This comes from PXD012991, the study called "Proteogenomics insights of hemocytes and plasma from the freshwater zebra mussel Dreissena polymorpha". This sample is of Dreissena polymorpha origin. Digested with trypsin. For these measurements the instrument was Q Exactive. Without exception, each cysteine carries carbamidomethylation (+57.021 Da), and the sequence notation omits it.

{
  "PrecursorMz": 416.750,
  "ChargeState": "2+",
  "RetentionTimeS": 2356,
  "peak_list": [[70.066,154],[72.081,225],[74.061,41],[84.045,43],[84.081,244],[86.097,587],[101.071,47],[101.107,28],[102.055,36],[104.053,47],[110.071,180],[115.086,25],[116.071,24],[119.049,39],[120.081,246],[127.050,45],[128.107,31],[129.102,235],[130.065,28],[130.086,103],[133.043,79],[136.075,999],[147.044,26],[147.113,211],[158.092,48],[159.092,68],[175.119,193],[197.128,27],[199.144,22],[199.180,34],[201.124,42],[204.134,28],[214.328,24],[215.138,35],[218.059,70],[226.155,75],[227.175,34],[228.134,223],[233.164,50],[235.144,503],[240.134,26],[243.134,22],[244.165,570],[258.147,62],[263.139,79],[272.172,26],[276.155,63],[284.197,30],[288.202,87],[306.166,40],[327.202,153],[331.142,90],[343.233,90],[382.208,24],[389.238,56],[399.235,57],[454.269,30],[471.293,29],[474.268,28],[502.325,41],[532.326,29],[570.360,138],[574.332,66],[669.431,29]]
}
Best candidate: YVVQVPK - 99%
Modified residues: none
Monoisotopic mass: 831.4854 Da
Matched intensity: 60%
Bonds covered: 6 of 6
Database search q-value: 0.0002
From protein: DBC1/CARP1 catalytically inactive NUDIX hydrolase domain-containing protein (DPMN_025438, A0A9D4RBN5)
Position in protein: 285-291
Neutral mass: 831.485 Da
Residues the ladder does not order: none
Assigned peaks:
m/z 136.075: Imm-Y
m/z 244.165: y2
m/z 235.144: a2
m/z 84.081: Imm-K-NH3
m/z 129.102: y1-H2O
m/z 72.081: Imm-V
m/z 228.134: VQ internal
m/z 147.113: y1
m/z 70.066: Imm-P
m/z 327.202: VVQ internal
m/z 570.360: y5
m/z 130.086: y1-NH3
m/z 343.233: y3
m/z 263.139: b2
m/z 226.155: y2-H2O
m/z 101.071: Imm-Q
m/z 84.045: Imm-Q-NH3
m/z 454.269: y4-NH3
m/z 471.293: y4
m/z 669.431: y6
m/z 101.107: Imm-K
m/z 197.128: VP internal
m/z 199.144: VV internal